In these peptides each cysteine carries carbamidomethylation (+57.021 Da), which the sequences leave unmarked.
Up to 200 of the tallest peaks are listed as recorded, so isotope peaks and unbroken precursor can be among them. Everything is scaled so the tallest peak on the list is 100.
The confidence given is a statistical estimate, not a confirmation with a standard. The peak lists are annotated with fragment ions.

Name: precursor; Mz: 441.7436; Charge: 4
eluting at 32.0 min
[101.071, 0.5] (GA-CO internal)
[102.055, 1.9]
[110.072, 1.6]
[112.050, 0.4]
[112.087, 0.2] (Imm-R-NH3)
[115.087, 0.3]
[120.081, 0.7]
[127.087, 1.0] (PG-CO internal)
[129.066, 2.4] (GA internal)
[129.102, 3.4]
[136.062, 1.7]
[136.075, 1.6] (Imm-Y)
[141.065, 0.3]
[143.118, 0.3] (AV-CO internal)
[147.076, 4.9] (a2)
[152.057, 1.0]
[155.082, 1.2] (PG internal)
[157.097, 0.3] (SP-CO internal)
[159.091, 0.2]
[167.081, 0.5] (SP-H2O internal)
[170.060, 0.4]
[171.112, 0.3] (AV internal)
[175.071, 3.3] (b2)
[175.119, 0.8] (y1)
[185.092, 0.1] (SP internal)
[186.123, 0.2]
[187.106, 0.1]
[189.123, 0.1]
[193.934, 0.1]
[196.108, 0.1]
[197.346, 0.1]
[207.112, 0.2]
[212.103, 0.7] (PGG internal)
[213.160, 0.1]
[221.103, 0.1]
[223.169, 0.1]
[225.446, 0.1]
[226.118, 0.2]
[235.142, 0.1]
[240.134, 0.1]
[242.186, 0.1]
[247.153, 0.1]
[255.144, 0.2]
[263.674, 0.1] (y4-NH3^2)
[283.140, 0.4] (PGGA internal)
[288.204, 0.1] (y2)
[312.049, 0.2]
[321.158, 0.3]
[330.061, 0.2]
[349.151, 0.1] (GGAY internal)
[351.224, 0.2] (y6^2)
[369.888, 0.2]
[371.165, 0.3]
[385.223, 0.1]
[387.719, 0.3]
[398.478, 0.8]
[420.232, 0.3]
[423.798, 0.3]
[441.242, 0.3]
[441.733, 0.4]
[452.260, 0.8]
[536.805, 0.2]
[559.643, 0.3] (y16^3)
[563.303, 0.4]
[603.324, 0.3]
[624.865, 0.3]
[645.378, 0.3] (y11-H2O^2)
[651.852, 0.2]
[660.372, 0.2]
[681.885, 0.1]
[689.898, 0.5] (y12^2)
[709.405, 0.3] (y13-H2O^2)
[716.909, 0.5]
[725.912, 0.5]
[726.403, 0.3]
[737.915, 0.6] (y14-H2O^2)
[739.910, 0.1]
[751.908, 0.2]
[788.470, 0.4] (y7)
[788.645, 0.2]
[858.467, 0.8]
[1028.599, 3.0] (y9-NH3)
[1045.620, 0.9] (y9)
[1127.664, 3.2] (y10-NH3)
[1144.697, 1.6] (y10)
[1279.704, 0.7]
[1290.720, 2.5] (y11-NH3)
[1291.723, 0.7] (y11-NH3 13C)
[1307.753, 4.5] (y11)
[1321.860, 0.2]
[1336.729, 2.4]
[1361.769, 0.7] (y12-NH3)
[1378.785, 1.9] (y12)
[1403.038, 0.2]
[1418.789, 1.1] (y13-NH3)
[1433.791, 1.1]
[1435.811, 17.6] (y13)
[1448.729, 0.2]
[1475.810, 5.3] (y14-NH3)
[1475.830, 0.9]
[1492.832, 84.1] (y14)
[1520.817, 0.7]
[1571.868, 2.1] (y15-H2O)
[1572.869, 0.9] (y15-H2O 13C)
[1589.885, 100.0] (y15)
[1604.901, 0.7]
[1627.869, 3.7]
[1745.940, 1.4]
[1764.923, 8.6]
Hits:
1. SSPGGAYVTRSSAVRLR (0.90)
PTMs: none | Chemical formula: C74H126N26O24 | Precursor mass error: +0.8 ppm | Explained intensity: 85% | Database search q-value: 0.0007 | Protein's organism: Mus musculus

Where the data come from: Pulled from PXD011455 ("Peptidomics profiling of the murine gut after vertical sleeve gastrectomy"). The sample was taken from Mus musculus. Recorded for this sample: extract: 80% acetonitrile supernatant, HLB solid phase extraction, reduced and alkylated peptides. Which protease was used? None; the peptides were measured undigested. Instrument: Q Exactive.